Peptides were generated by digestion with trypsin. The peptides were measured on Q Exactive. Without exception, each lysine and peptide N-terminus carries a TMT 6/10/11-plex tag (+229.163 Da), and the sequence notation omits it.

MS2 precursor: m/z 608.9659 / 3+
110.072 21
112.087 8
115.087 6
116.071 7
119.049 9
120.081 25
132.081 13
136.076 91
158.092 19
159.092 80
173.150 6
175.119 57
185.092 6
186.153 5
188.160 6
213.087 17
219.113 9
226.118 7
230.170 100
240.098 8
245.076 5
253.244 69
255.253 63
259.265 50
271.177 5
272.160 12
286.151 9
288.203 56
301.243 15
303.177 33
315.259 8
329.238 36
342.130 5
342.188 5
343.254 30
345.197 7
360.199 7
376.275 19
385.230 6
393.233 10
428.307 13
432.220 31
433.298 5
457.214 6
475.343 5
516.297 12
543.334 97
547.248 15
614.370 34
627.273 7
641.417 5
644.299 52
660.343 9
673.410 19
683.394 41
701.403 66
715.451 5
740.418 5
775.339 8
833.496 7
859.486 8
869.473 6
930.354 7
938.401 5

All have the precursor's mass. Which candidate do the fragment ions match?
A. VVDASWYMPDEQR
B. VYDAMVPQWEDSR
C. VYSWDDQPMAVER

A fits best. The counts of b and y ions that match are 12 for A, 2 for B and 2 for C.

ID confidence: high
Fragment matches: imm(R-17) at 112.087, imm(Y) at 136.076, y1-17 at 158.092, imm(W) at 159.092, y1 at 175.119, PD-28 internal at 185.092, PD internal at 213.087, intact tag at 230.170, DE internal at 245.076, y2-17 at 286.151, a1 at 301.243, y2 at 303.177, b1 at 329.238, PDE internal at 342.130, b2 at 428.307, y3 at 432.220, b3 at 543.334, y4 at 547.248, b4 at 614.370, y5-17 at 627.273, y5 at 644.299, a5 at 673.410, b5-18 at 683.394, b5 at 701.403, y6 at 775.339, b6-18 at 869.473, y7 at 938.401